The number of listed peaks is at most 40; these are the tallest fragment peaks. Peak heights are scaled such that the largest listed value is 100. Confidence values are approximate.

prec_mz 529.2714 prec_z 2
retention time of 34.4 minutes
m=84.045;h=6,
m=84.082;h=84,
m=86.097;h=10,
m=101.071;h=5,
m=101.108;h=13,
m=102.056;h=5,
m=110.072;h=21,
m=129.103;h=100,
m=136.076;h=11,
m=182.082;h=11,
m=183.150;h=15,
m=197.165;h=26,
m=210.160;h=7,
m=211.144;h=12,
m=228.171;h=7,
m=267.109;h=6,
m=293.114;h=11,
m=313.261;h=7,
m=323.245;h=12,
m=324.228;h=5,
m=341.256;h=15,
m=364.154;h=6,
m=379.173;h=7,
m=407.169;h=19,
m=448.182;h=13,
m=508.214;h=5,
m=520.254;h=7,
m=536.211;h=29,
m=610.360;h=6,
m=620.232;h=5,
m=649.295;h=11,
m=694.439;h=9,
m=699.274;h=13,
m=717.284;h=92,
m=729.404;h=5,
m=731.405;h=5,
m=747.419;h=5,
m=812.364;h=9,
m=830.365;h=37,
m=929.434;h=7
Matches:
- KVLPGDHEY	0.99
Modifications: none; Molecular formula: C48H72N12O15; Mass error: +4.0 ppm; Share of listed intensity explained: 71%; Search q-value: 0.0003; Source protein: Trafficking protein particle complex subunit 11 (TRAPPC11, Q7Z392); Protein positions: 54-62; Species: Homo sapiens; Neutral mass: 1056.528 Da; Stretches of unproven order: G5-D6
Peak assignments:
717.284	y6
84.082	immonium K-NH3
830.365	y7
536.211	internal PGDHE
110.072	immonium H
407.169	internal PGDH
341.256	b3
448.182	y3
101.108	a1
699.274	y6-H2O
323.245	b3-H2O
211.144	b2-NH3
136.076	immonium Y
182.082	y1
293.114	y2-H2O
86.097	immonium L/I
812.364	y7-H2O
228.171	b2
313.261	a3
210.160	b2-H2O
929.434	y8
84.045	immonium E-H2O
267.109	internal HE
610.360	b6
747.419	b7
324.228	b3-NH3
102.056	immonium E
620.232	y5
729.404	b7-H2O

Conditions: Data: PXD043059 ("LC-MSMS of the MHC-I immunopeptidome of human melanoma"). Sample species: Homo sapiens. The sample: extract: MHC class I immunoprecipitated peptides. Take into account that no protease digestion was applied to these peptides. What were the spectra measured on? orbitrap.